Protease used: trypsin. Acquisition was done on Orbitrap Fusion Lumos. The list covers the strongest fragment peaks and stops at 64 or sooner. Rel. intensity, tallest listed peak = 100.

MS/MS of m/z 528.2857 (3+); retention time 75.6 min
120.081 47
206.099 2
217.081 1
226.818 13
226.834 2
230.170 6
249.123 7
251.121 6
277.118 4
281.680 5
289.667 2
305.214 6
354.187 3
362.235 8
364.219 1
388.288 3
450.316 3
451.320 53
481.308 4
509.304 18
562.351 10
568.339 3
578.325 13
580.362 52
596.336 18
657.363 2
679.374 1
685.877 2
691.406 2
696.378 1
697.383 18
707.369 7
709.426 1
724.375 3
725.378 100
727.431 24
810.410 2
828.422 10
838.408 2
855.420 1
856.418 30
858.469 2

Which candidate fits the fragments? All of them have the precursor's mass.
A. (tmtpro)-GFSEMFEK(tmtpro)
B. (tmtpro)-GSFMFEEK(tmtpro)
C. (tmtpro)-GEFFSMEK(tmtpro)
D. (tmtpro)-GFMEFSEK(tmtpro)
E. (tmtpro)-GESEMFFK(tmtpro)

Option A: (tmtpro)-GFSEMFEK(tmtpro). Matched b and y ions per candidate: 10 for A, 4 for B, 3 for C, 4 for D and 3 for E.

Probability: 99%
Matched peaks:
451.320: y1 +K(tmtpro)
580.362: y2 +E
727.431: y3 +F
364.219: y3²⁺
858.469: y4 +M
362.235: b1 +(tmtpro)-G
509.304: b2 +F
596.336: b3 +S
725.378: b4 +E
856.418: b5 +M
562.351: y2-H2O
281.680: y2-H2O²⁺
709.426: y3-H2O
578.325: b3-H2O
707.369: b4-H2O
838.408: b5-H2O
481.308: a2
568.339: a3
697.383: a4
828.422: a5
217.081: internal SE
249.123: internal FE-CO
277.118: internal FE
120.081: imm F
305.214: intact tag